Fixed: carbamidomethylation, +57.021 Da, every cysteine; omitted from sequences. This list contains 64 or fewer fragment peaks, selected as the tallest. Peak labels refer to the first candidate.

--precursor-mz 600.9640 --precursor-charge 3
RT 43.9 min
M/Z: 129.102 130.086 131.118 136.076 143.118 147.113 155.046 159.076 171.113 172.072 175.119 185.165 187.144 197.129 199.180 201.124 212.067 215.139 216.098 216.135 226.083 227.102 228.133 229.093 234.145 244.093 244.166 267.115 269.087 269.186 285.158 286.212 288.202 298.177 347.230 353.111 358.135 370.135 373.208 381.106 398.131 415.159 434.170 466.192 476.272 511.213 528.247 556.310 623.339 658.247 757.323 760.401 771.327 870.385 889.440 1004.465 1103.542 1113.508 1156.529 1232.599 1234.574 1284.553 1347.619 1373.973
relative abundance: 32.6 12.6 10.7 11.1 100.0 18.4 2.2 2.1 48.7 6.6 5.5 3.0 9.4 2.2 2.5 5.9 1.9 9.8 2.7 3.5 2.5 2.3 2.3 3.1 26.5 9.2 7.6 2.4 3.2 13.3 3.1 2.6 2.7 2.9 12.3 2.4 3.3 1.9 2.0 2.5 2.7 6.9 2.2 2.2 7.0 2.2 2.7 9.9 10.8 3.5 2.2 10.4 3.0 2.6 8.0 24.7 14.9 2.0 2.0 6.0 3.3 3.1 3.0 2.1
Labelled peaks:
y1: 147.11
y2: 234.15
y3: 347.23
y4: 476.27
y5: 623.34
y6: 760.40
y7: 889.44
y8: 1004.47
y9: 1103.54
b2: 171.11
y1-H2O: 129.10
y1-NH3: 130.09
y2-H2O: 216.14
a2: 143.12
int GN: 172.07
int LS: 201.12
int NE-CO: 216.10
int NE-H2O: 226.08
int NN: 229.09
int NE: 244.09
int LGN: 285.16
int NNE: 358.14
int GNNE: 415.16
Rank 1: AVLGNNEVDEHFELSK - 0.99
Molecular formula: C78H121N21O28 | Calculated monoisotopic mass: 1799.8690 Da | Precursor mass error: +0.7 ppm | Matched intensity: 70% | Backbone bonds with an ion: 10 of 15 | Protein match: Alkyl hydroperoxide reductase C (ahpC, P21762) | Protein positions: 14-29 | Observed mass: 1799.870 Da | Cleavage: one end was not made by the enzyme

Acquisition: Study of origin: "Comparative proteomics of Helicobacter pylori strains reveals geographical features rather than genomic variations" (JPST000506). Conditions of this sample: organism: Helicobacter pylori. Proteins were subjected to digestion with trypsin.